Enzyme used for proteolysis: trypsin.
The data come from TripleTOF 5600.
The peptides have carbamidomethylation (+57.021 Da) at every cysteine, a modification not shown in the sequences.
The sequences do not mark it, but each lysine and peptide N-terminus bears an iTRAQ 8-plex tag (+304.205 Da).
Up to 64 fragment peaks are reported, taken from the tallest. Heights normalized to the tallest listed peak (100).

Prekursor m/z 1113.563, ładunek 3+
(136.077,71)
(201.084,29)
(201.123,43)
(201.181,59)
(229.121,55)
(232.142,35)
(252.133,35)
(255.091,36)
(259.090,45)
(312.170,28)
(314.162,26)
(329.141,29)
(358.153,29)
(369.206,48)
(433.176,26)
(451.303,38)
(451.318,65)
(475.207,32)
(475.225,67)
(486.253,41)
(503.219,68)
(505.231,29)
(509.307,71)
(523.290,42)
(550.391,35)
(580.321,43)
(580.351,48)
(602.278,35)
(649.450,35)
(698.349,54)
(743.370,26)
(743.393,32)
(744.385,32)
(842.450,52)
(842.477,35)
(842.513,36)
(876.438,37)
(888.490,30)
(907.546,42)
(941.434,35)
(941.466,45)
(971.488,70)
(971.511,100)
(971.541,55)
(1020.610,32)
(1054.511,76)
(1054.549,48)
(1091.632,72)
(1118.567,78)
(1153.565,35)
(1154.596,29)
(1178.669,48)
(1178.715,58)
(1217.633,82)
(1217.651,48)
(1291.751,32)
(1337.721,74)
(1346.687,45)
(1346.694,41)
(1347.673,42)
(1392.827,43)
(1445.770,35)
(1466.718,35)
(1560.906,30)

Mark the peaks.
imm(Y) 136.077, y2 232.142, y3 369.206, internal EFVE 505.231, b2 509.307, y6 698.349, b4 743.393, b5 842.477, y8 941.434, b6 971.511, y9 1054.511, b7 1118.567, b8 1217.651, y12 1337.721, b9 1346.694, b10 1445.770

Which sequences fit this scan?
GFAYVEFVEVEAVQEALVLNESELHGR
Certainty: near certain